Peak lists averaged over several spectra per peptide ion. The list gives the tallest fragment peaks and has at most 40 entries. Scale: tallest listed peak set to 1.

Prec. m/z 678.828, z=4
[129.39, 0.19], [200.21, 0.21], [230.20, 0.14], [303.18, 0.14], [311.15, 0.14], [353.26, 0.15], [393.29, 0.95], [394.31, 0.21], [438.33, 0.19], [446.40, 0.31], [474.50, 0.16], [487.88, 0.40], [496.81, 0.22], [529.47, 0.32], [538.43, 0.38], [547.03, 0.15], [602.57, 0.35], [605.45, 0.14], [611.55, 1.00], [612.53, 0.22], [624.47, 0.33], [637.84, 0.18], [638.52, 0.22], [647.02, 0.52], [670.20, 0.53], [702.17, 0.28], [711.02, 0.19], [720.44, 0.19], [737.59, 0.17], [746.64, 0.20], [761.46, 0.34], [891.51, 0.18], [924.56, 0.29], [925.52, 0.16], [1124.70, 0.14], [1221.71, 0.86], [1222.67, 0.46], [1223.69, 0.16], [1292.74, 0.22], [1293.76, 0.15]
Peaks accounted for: 438.33 y4, 624.47 y5, 761.46 y6, 924.56 y7, 1124.70 y9, 1221.71 y10, 393.29 b3, 605.45 b5, 303.18 b5^2, 720.44 b6, 891.51 b8, 446.40 b8^2, 496.81 b9^2, 647.02 b12^2, 474.50 y12^3 or b13^3, 611.55 b11^2 or y10^2, 702.17 b13-H2O^2 or y12-H2O^2, 711.02 y12^2 or b13^2, 737.59 b14-H2O^2 or y13-H2O^2, 746.64 y13^2 or b14^2, 1292.74 y11 or b12, 394.31 b3 isotope, 925.52 y7 isotope, 1222.67 y10 isotope
Peptide matches:
1. RVHPDDNGTTQAQAPSIYHWFGSK	firm
Chemical formula: C120H174N36O37 | Monoisotopic mass: 2711.2841 Da | Matched intensity: 67% | Bond coverage: 12 of 23

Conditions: The sample under study is from Zea mays. Which fragmentation method? HCD. MS2 resolution: low (0.5 m/z tolerance).